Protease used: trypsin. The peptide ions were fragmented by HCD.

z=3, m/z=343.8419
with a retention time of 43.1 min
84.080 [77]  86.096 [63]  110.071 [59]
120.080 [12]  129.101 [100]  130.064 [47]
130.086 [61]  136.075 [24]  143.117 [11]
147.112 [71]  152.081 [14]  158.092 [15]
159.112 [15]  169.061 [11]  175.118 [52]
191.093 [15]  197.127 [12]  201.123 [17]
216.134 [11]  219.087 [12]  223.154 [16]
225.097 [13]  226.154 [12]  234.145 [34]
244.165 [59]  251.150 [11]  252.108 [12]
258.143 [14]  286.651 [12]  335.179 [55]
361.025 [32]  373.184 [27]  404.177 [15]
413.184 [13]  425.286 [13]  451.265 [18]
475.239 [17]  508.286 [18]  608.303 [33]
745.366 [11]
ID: VANHSWTSK
Probability correct: 99%
PTMs: none
Precursor error: -0.1 ppm
Explained intensity: 44%
Backbone bonds with an ion: 4 of 8
Neutral mass: 1028.504 Da
Order not shown by the fragments: V1-N3, S5-T7
Peak annotations:
- 84.08: immonium K-NH3
- 110.07: immonium H
- 129.10: y1-H2O
- 130.09: y1-NH3
- 143.12: a2
- 147.11: y1
- 216.13: y2-H2O
- 234.15: y2
- 373.18: y6^2+
- 608.30: y5
- 745.37: y6